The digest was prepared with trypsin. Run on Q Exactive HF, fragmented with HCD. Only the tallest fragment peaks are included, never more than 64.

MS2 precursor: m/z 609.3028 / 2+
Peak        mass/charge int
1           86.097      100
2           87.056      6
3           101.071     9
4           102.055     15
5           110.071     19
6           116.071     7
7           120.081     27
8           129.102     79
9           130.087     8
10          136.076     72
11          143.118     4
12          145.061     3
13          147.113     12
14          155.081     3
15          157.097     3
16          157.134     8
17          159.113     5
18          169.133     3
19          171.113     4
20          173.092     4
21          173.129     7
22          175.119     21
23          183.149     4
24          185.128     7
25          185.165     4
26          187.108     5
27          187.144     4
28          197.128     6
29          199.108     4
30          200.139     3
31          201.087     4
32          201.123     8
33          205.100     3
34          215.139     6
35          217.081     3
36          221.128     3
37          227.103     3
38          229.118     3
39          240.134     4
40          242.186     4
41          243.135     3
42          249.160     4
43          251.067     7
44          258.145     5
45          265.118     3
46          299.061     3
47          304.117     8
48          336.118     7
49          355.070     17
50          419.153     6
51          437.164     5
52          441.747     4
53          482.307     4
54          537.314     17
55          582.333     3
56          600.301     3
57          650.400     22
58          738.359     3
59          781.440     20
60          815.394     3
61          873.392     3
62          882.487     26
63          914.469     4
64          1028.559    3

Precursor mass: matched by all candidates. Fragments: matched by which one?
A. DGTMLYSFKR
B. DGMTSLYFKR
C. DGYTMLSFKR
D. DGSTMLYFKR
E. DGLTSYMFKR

Choose C, DGYTMLSFKR. Per candidate, the matched b and y ions number 2 for A, 1 for B, 8 for C, 1 for D and 1 for E.

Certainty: 0.99
Fragment matches: Imm-L/I = 86.097; Imm-F = 120.081; Imm-Y = 136.076; a2 = 145.061; int LS-CO = 173.129; y1 = 175.119; int LS = 201.123; int YT = 265.118; b3 = 336.118; b4-H2O = 419.153; b4 = 437.164; y7^2 = 441.747; y4 = 537.314; prec-H2O^2 = 600.301; y5 = 650.400; y6 = 781.440; y7 = 882.487